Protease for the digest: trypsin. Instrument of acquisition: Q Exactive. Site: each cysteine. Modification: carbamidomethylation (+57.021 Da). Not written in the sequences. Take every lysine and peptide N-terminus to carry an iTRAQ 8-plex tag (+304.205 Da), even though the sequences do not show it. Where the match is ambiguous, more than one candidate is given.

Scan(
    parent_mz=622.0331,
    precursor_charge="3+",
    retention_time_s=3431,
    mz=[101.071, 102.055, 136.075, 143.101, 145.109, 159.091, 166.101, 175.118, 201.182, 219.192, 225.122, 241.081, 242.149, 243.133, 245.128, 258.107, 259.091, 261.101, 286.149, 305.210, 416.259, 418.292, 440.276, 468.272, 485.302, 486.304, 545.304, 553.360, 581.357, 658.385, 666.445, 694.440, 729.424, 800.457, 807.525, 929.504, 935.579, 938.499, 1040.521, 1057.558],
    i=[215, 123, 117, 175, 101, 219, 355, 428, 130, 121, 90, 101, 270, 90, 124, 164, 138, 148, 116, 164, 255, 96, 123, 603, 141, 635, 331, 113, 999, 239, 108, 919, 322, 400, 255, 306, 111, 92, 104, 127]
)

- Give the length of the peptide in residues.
  It has 13 residues.

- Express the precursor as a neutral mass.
  Using (m/z − 1.00728) × 3, the mass is 1863.077 Da.

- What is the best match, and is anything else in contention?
  - YLLLQEAALELQR | almost certain

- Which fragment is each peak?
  {"b2": 581.357, "b3": 694.440, "b1": 468.272, "y1": 175.118, "y7": 800.457, "y4": 545.304, "y6": 729.424, "y8": 929.504, "int(LQ)": 242.149, "y3": 416.259, "b4": 807.525, "y5": 658.385, "immonium Q": 101.071, "int(QE)": 258.107, "cleaved tag": 305.210, "y9": 1057.558, "a1": 440.276, "immonium E": 102.055, "immonium Y": 136.075, "y2-NH3": 286.149, "a2": 553.360, "b5": 935.579, "a3": 666.445, "int(LE)": 243.133, "int(LE-H2O)": 225.122}